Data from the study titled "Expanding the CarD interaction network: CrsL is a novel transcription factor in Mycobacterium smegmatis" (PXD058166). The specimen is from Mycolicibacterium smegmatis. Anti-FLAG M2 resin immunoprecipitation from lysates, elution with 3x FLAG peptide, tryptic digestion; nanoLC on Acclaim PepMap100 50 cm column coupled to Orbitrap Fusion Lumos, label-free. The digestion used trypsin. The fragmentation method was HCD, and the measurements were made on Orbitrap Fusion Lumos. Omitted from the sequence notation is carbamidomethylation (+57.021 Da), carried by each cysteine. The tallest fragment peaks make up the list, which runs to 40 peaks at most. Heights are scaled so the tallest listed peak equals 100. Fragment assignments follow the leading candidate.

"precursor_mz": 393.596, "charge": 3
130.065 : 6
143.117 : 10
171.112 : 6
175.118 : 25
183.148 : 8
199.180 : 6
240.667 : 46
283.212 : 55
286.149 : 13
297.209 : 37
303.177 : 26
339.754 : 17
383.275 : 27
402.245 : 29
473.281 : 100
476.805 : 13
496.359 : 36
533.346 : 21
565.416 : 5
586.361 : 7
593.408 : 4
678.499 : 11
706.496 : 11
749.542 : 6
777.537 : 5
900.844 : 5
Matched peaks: 473.281: y4+; 297.209: b5++; 496.359: b4+; 402.245: y3+; 383.275: b3+; 303.177: y2+; 175.118: y1+; 533.346: y9++; 286.149: y2-NH3+; 476.805: y8++; 706.496: b6+; 678.499: a6+; 143.117: internal AV-CO; 586.361: y5+; 171.112: internal AV; 749.542: a7+; 199.180: a2+; 777.537: b7+; 565.416: a5+; 593.408: b5+
Putative IDs:
- LLRLPIAVQR | very strong, 99%
Modifications: none
Molecular formula: C54H99N17O12
Intensity explained: 74%
Backbone bonds with an ion: 9 of 9
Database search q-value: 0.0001
Observed mass: 1177.766 Da
Order not shown by the fragments: none